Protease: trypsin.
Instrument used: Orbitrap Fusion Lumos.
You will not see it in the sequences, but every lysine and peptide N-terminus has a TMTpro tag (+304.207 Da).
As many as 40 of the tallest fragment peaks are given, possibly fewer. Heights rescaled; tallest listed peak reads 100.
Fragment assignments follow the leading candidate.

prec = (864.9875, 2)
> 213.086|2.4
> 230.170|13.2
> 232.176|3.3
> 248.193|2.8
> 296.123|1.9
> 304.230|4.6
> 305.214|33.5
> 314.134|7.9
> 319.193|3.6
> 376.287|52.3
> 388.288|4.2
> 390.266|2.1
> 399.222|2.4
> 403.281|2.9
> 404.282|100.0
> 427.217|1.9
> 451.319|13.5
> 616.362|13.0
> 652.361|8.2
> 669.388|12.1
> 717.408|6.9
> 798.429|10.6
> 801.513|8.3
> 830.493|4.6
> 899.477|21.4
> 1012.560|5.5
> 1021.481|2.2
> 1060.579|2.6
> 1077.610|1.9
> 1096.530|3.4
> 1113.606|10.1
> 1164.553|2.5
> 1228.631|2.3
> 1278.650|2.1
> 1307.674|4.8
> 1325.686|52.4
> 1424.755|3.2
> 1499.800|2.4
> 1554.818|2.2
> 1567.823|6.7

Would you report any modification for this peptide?
Yes - dioxidation on W8.

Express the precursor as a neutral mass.
1727.960 Da [(m/z − 1.00728) × 2].

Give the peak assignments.
- internal-PD, 213.086
- internal-PDT-18, 296.123
- cleaved tag, 305.214
- internal-PDT, 314.134
- a1, 376.287
- b1, 404.282
- internal-PDTI, 427.217
- y1, 451.319
- b3, 616.362
- y2-17, 652.361
- y2, 669.388
- b4, 717.408
- y3, 798.429
- b5, 830.493
- y4, 899.477
- y5, 1012.560
- b7, 1060.579
- y6, 1113.606
- y7, 1228.631
- b8, 1278.650
- y8-18, 1307.674
- y8, 1325.686

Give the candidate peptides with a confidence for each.
VPDTITEW[+31.9898]K 0.90

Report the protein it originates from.
Pregnancy zone protein (Pzp, Q61838), residues 770 to 778; the same sequence is also encoded elsewhere (other genes: 6).

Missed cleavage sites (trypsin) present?
It has none.

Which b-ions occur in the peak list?
b1, b3, b4, b5, b7 and b8.